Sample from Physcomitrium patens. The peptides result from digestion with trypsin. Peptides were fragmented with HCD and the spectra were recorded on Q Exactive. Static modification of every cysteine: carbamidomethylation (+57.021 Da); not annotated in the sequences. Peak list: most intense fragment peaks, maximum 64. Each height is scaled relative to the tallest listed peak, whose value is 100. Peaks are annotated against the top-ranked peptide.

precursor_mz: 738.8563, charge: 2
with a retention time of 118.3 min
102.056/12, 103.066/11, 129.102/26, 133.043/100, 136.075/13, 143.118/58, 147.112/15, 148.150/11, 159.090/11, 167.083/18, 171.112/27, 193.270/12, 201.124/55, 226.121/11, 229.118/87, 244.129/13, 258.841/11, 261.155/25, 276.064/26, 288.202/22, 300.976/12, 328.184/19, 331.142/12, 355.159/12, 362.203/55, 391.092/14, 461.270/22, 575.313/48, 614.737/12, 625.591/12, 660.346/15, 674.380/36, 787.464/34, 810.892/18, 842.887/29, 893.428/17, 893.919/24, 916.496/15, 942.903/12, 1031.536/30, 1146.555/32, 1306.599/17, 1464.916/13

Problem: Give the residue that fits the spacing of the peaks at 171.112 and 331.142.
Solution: Spacing 160.030 -> cysteine (C) with carbamidomethylation, residue mass 160.031.

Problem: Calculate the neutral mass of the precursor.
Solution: In daltons, 1475.698, from (m/z − 1.00728) × 2.

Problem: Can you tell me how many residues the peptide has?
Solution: Peptide length = 13 residues.

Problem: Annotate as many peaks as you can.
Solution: y1 at 147.112, y2 at 261.155, y3 at 362.203, y4 at 461.270, y5 at 575.313, y6 at 674.380, y7 at 787.464, y8 at 916.496, y9 at 1031.536, y10 at 1146.555, y11 at 1306.599, b2 at 171.112, b3 at 331.142, y1-H2O at 129.102, y2-NH3 at 244.129, a2 at 143.118, int VT at 201.124, int CD at 276.064, int CDD at 391.092, imm. E at 102.056, imm. C(cam) at 133.043

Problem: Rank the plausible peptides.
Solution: GLCDDELVNVTNK
ID confidence: 99%
Lower-ranked matches: -

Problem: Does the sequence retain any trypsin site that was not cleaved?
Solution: It has none.

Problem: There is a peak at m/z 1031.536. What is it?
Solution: The ion y9 gives the peak at m/z 1031.536; it corresponds to the last 9 residues (DELVNVTNK), charge 1+.

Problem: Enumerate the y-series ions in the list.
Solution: y1, y2, y3, y4, y5, y6, y7, y8, y9, y10 and y11.